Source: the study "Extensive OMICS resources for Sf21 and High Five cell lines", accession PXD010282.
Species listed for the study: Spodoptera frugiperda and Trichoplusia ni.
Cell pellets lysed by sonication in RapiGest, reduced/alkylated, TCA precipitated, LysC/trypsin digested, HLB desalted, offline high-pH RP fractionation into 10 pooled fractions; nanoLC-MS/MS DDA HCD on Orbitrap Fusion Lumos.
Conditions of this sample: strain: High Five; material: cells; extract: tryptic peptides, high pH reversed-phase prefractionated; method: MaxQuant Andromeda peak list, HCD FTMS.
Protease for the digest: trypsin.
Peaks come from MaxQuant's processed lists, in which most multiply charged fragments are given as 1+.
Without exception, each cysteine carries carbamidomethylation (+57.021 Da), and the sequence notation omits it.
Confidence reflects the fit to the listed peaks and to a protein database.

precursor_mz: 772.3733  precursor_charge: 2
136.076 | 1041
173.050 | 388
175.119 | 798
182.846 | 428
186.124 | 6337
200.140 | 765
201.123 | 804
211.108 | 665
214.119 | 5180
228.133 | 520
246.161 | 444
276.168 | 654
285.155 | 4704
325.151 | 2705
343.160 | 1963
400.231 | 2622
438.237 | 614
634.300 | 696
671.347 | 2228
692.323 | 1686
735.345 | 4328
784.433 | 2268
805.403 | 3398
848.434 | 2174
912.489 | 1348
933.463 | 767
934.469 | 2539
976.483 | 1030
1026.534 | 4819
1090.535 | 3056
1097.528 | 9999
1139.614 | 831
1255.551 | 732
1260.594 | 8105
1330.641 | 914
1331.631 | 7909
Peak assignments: 136.076 = Y immonium, 175.119 = y1, 186.124 = a2, 214.119 = b2, 276.168 = y2, 285.155 = b3, 692.323 = y6, 805.403 = y7, 933.463 = y8, 1330.641 = y11
ID: NVAYYQLETGETR - 0.99
Modifications: none
Formula: C67H102N18O24
Theoretical neutral mass: 1542.7314 Da
Mass error: +0.4 ppm
Bonds covered: 7 of 12
Source protein: Large ribosomal subunit protein uL29m (LOC113502576, A0A7E5WGZ5)
Protein positions: 125-137
Taxon: Trichoplusia ni
Residues whose order the peaks leave open: N1-V2, E8-E11